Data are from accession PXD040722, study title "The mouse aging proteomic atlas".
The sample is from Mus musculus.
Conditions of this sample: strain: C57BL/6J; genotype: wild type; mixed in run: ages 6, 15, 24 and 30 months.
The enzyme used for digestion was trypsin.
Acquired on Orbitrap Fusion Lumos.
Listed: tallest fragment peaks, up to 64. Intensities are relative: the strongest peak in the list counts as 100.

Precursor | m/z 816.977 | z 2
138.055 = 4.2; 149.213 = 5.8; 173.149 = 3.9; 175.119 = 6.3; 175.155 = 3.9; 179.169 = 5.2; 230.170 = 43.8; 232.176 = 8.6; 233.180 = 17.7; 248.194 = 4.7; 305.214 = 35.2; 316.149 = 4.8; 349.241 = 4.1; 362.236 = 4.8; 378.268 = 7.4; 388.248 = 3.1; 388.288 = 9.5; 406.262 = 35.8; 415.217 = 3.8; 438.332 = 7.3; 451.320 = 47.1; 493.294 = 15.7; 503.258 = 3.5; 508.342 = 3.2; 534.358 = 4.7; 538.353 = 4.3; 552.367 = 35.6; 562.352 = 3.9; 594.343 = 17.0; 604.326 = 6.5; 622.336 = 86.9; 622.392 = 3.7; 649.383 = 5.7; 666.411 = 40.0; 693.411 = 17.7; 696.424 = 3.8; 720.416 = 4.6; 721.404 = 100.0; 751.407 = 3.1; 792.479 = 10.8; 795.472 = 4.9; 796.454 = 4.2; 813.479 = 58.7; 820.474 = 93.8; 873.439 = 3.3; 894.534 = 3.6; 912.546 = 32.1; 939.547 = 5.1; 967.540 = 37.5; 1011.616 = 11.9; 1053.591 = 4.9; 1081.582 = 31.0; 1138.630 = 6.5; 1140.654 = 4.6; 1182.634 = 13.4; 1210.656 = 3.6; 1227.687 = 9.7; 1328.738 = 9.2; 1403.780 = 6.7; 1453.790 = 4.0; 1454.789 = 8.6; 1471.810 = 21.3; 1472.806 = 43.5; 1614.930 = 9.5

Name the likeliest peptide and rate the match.
* (tmtpro)-TSEVVFNTK(tmtpro), firm, 99%

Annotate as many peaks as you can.
m/z 721.404: b4
m/z 820.474: b5
m/z 622.336: b3
m/z 813.479: y4
m/z 451.320: y1
m/z 666.411: y3
m/z 967.540: b6
m/z 406.262: b1
m/z 552.367: y2
m/z 305.214: cleaved tag
m/z 912.546: y5
m/z 1081.582: b7
m/z 693.411: a4
m/z 594.343: a3
m/z 493.294: b2
m/z 1182.634: b8
m/z 1011.616: y6
m/z 792.479: a5
m/z 1227.687: y8
m/z 378.268: a1
m/z 604.326: b3-H2O
m/z 649.383: y3-NH3
m/z 939.547: a6
m/z 795.472: y4-H2O
m/z 1053.591: a7
m/z 316.149: int SEV
m/z 534.358: y2-H2O
m/z 1140.654: y7
m/z 796.454: y4-NH3
m/z 415.217: int SEVV
m/z 894.534: y5-H2O
m/z 1210.656: y8-NH3

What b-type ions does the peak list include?
b1, b2, b3, b4, b5, b6, b7 and b8.

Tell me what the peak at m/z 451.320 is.
The signal at m/z 451.320 corresponds to y1, namely the last residue (K), charge 1+.

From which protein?
Galectin-7 (Lgals7, O54974), residues 57 to 65.

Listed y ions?
y1, y2, y3, y4, y5, y6, y7 and y8.